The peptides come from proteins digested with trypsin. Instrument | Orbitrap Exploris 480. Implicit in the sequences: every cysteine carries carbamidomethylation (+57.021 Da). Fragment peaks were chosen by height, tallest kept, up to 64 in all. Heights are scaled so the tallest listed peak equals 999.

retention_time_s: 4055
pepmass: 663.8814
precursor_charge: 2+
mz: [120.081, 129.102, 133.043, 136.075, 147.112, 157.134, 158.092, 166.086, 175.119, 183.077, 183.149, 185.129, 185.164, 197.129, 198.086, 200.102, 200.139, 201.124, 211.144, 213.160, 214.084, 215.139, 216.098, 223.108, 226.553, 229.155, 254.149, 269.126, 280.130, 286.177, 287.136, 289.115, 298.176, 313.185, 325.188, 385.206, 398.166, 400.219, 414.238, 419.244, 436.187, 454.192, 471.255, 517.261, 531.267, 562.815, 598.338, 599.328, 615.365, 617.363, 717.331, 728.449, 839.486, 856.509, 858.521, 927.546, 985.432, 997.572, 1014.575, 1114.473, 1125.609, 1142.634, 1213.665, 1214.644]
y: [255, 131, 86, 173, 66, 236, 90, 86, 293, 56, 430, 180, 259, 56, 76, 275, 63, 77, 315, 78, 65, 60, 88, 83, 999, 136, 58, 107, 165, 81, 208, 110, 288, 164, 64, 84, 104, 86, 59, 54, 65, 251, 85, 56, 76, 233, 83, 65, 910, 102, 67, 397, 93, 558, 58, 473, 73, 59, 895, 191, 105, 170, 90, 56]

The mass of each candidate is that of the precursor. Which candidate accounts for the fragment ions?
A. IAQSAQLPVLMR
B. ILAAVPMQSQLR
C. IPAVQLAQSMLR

A
Matched b and y ion counts: 13 for A, 2 for B and 4 for C.

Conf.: 99%
Matched peaks: 157.13 -> a2 | 158.09 -> y1-NH3 | 175.12 -> y1 | 183.15 -> int(LP-CO) | 185.13 -> b2 | 185.16 -> int(VL-CO) | 197.13 -> int(PV) | 198.09 -> int(QS-H2O) | 200.10 -> int(AQ) | 211.14 -> int(LP) | 213.16 -> int(VL) | 216.10 -> int(QS) | 269.13 -> int(AQS-H2O) | 287.14 -> int(AQS) | 313.19 -> b3 | 400.22 -> b4 | 419.24 -> y3 | 471.26 -> b5 | 562.82 -> y10-H2O++ | 598.34 -> y5-NH3 | 615.37 -> y5 | 728.45 -> y6 | 839.49 -> y7-NH3 | 856.51 -> y7 | 927.55 -> y8 | 1014.58 -> y9 | 1125.61 -> y10-NH3 | 1142.63 -> y10 | 1213.67 -> y11